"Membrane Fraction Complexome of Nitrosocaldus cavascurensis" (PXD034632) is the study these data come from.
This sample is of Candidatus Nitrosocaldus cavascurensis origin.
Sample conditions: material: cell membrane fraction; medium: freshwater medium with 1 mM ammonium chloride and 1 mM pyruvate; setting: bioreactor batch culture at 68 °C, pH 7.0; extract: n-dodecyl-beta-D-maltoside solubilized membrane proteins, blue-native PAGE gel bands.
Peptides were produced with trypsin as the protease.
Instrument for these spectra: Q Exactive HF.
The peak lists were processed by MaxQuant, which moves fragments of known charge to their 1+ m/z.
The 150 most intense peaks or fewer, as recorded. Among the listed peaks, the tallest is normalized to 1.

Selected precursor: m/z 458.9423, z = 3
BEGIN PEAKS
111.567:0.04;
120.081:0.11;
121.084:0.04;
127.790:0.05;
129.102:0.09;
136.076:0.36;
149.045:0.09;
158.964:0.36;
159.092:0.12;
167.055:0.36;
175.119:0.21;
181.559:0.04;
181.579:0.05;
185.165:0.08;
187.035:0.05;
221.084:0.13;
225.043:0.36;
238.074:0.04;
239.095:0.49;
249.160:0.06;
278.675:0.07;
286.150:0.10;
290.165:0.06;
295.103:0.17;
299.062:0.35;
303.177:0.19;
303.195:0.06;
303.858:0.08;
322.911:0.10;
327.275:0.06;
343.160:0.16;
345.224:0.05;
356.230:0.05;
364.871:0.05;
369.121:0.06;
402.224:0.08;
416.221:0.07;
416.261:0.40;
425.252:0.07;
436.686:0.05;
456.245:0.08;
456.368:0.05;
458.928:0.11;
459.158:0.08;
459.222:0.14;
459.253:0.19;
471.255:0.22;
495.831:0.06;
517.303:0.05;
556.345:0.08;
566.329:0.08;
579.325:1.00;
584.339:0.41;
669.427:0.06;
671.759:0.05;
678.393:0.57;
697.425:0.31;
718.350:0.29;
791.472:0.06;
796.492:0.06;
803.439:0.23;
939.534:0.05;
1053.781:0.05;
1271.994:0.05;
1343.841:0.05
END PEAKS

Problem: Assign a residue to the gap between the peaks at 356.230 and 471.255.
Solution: It works out to 115.025, which fits aspartate (D) (residue mass 115.027).

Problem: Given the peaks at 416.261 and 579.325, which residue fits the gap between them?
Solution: The match is tyrosine (Y): gap 163.064, residue mass 163.063.

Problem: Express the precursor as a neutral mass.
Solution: 1373.805 Da, found by subtracting 1.00728 from the m/z and multiplying the difference by 3.

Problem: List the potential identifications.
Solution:
* KINDILVYLQR: confident, 99%

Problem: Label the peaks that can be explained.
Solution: 136.076 -> Y immonium | 175.119 -> y1 | 286.150 -> y2-NH3 | 290.165 -> y4++ | 303.177 -> y2 | 343.160 -> internal-IND | 356.230 -> b3 | 416.261 -> y3 | 456.245 -> internal-INDI | 471.255 -> b4 | 556.345 -> a5 | 566.329 -> b5-H2O | 579.325 -> y4 | 584.339 -> b5 | 669.427 -> a6 | 678.393 -> y5 | 697.425 -> b6 | 791.472 -> y6 | 796.492 -> b7

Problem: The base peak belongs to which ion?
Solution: m/z 579.325 = y4; the last 4 residues (YLQR), charge 1+.

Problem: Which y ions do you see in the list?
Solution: y1, y2, y3, y4, y5 and y6.